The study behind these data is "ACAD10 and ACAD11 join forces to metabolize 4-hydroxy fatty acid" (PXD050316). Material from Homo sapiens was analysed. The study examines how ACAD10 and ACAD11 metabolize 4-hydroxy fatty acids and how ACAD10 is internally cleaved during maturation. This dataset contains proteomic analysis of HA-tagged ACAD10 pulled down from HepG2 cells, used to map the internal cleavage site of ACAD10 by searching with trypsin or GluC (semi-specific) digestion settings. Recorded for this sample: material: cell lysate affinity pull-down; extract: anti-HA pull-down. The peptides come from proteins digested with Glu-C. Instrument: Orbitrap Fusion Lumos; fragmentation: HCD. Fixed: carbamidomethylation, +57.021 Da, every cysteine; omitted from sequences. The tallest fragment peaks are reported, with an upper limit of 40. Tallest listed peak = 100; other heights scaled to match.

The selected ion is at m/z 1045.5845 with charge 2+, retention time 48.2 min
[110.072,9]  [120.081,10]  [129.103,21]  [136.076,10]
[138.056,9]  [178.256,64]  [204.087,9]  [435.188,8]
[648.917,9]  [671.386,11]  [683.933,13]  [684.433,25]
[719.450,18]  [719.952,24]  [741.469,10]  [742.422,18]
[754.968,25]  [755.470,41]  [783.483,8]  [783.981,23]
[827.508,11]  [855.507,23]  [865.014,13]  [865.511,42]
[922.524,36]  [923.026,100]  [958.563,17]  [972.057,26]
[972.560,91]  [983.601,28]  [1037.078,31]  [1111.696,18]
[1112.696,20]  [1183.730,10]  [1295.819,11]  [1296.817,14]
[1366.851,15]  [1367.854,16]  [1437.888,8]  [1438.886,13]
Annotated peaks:
- 755.47: b16^2+ isotope
- 922.52: b19^2+
- 1037.08: prec-NH3^2+
- 983.60: b10
- 972.06: b20^2+
- 754.97: b16^2+
- 719.95: b15^2+ isotope
- 855.51: b9
- 1112.70: b11 isotope
- 1111.70: b11
- 742.42: b8
- 719.45: b15^2+
- 1367.85: b14 isotope
- 1366.85: b14
- 1296.82: b13 isotope
- 1438.89: b15 isotope
- 865.01: b18^2+
- 683.93: b14^2+
- 671.39: b7
- 1295.82: b13
- 827.51: a9
- 136.08: imm(Y)
- 435.19: int GYDV
- 1437.89: b15
- 783.48: b17^2+
Leading candidate: RSGVSLAALKKALAAAGYDVE
Confidence in the match: high
Other possibilities: none
PTMs: none
Chemical formula: C92H156N26O29
Precursor error: +0.6 ppm
Matched intensity: 51%
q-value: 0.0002
Observed mass: 2089.154 Da